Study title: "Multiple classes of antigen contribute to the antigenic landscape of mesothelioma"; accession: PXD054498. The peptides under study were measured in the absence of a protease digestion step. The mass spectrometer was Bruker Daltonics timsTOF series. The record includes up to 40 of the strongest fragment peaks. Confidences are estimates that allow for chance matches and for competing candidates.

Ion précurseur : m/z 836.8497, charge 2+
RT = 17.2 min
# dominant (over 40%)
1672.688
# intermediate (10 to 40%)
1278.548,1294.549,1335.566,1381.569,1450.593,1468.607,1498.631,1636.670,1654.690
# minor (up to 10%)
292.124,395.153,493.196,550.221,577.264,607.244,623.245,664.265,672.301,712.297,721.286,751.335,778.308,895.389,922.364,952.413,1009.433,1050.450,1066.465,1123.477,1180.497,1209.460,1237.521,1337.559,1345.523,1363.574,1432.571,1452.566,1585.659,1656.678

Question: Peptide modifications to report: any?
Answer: No modifications to list.

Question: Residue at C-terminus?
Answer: W = tryptophan.

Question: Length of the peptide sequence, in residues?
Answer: The peptide has 19 residues.

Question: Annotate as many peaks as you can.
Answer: y2 +SW at 292.124, y5 +GGS at 493.196, y6 +G at 550.221, y7 +G at 607.244, y8 +G at 664.265, y9 +G at 721.286, y10 +G at 778.308, y12 +SG at 922.364, y13 +K at 1050.450, y15 +PM at 1278.548, y16 +G at 1335.566, y17 +Y at 1498.631, y18 +S at 1585.659, b4 at 395.153, b6 +PM at 623.245, b7 +K at 751.335, b9 +SG at 895.389, b10 +G at 952.413, b11 +G at 1009.433, b12 +G at 1066.465, b13 +G at 1123.477, b14 +G at 1180.497, b15 +G at 1237.521, b16 +G at 1294.549, b17 +S at 1381.569, b18 +S at 1468.607, b17-H2O at 1363.574, b18-H2O at 1450.593, precursor at 1672.688

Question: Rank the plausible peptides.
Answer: SSYGPMKSGGGGGGGGSSW (very high)

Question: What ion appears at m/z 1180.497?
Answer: Peak m/z 1180.497 -> b14: the first 14 residues (SSYGPMKSGGGGGG), charge 1+.

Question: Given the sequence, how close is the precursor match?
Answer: That is an error of -5.9 ppm, since the calculated m/z is 836.8546.